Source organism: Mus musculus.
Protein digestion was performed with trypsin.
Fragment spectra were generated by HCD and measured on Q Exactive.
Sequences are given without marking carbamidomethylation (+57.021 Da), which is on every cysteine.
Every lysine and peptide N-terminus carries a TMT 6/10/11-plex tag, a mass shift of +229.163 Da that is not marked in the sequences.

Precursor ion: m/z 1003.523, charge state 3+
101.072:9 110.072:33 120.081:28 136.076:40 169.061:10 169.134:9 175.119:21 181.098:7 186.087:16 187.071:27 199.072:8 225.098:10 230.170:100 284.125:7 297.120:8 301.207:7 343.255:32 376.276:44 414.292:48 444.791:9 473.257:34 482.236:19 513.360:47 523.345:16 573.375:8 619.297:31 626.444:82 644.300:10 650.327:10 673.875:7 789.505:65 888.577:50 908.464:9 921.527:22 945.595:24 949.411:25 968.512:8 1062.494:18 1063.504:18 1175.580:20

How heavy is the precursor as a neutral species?
Result 3007.547 Da; calc: (m/z − 1.00728) × 3.

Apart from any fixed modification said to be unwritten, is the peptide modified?
The answer is no.

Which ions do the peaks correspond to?
175.119: y1, 482.236: y4, 619.297: y5, 949.411: y8, 1062.494: y9, 1175.580: y10, 343.255: b1, 414.292: b2, 513.360: b3, 626.444: b4, 789.505: b5, 888.577: b6, 945.595: b7, 169.061: int GE-H2O, 186.087: int GQ, 187.071: int GE, 101.072: imm(Q), 110.072: imm(H), 136.076: imm(Y), 230.170: whole tag, 1063.504: y9 isotope

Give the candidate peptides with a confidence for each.
IAVLYVGEGQSSSELAILSNEHGSYR [0.99]

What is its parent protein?
Tuberin (Tsc2, Q61037), residues 1546 to 1571.

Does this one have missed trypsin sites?
There are none.

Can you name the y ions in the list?
y1, y4, y5, y8, y9 and y10.

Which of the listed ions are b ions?
b1, b2, b3, b4, b5, b6 and b7.